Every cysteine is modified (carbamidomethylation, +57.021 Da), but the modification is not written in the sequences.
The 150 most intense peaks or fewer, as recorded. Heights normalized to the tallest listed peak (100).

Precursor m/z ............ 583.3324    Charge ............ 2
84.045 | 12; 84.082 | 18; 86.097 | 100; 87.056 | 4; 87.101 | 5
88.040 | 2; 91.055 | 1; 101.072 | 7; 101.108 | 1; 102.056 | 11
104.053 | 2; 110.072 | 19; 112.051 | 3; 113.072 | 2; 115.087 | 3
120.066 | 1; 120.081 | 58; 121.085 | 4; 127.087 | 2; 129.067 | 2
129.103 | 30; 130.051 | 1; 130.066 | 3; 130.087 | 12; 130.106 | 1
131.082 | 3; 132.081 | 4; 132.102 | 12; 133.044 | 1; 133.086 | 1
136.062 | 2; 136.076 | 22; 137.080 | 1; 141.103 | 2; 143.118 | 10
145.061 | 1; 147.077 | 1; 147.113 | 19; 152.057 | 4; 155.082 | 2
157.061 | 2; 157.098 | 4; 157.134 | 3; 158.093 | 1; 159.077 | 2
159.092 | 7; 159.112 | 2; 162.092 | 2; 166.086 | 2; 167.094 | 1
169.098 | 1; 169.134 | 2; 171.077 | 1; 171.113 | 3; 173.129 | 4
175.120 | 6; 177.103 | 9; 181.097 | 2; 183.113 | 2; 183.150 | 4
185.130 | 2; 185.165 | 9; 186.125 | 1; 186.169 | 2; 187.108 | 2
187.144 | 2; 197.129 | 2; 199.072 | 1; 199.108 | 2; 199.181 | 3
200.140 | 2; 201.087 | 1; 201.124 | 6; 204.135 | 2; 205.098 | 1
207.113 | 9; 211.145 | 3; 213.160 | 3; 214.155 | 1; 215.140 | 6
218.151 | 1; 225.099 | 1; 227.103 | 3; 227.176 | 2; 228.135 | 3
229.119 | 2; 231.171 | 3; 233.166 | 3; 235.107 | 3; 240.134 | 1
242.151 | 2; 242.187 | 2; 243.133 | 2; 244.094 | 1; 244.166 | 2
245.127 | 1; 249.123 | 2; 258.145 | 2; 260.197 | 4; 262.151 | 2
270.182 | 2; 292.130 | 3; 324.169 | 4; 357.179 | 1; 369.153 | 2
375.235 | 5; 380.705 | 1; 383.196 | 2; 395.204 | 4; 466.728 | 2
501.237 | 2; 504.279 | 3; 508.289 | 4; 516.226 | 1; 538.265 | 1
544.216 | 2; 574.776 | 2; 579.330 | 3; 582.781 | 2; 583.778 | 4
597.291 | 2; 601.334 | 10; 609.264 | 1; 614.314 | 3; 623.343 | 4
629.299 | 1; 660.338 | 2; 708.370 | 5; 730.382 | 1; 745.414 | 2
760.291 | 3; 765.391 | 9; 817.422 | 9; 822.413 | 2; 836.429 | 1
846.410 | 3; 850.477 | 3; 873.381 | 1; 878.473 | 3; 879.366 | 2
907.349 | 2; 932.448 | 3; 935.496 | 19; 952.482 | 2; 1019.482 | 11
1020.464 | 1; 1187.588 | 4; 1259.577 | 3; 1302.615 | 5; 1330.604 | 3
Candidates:
1) VSHALAEGLGVI	secure
PTMs: none
Calculated mass: 1164.6503 Da
Precursor mass error: -0.0 ppm
Protein: Triosephosphate isomerase (Tpi1, P17751)
Residues: 114-125
Taxon: Mus musculus
Termini: one end was not made by the enzyme
Residues the ladder does not order: V1-S2
Fragment matches: 86.10 = imm L/I | 110.07 = imm H | 935.50 = b10 | 84.05 = imm E-18 | 132.10 = y1 | 102.06 = imm E | 765.39 = b8 | 87.10 = imm L/I isotope | 708.37 = b7 | 324.17 = b3 | 395.20 = b4 | 508.29 = b5 | 579.33 = b6 | 850.48 = a9 | 878.47 = b9 | 213.16 = y2-18 | 231.17 = y2 | 228.14 = int. GLG | 270.18 = y3-18 | 159.11 = a2 | 383.20 = b8^2 | 187.11 = b2 | 357.18 = int. EGLG | 169.10 = b2-18

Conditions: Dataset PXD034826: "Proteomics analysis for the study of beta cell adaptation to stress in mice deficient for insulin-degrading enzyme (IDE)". This one is from Mus musculus. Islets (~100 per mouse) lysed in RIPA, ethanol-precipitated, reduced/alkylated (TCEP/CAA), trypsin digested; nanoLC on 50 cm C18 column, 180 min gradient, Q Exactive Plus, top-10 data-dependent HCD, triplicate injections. Experimental condition: strain: NOD; material: pancreatic islets. The digesting enzyme was trypsin. Fragment m/z values are singly charged equivalents where a charge could be assigned, and as recorded otherwise.